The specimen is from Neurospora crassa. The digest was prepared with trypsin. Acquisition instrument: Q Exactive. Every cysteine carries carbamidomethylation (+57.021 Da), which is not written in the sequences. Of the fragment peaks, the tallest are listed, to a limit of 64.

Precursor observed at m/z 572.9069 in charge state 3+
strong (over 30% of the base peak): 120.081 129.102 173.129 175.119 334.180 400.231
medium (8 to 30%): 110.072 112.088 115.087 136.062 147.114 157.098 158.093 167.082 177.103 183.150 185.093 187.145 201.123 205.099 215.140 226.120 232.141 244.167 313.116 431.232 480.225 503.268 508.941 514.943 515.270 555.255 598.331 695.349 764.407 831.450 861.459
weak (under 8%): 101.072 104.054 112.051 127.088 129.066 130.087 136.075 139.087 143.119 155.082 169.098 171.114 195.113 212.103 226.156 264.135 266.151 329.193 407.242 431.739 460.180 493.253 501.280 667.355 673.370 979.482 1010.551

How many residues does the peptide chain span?
Length: 16 residues.

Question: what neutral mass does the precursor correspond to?
1715.699 Da; that is (m/z − 1.00728) times 3.

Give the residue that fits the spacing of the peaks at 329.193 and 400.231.
Observed 71.038, residue mass 71.037, matched to alanine (A).

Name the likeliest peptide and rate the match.
SLFGAS(ph)DPPS(ph)PTAGPR (prob. 95%)

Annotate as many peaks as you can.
{"175.119": "y1", "329.193": "y3", "400.231": "y4", "501.280": "y5", "598.331": "y6", "480.225": "y9²⁺", "201.123": "b2", "158.093": "y1-NH3", "667.355": "y7-H3PO4", "334.180": "y7-H3PO4²⁺", "764.407": "y8-H3PO4", "861.459": "y9-H3PO4", "431.232": "y9-H3PO4²⁺", "173.129": "a2", "101.072": "internal-GA-CO", "127.088": "internal-GP-CO", "129.066": "internal-GA", "155.082": "internal-GP", "177.103": "internal-FG-CO", "195.113": "internal-PP", "205.099": "internal-FG", "226.120": "internal-AGP", "112.088": "imm(R-NH3)", "120.081": "imm(F)"}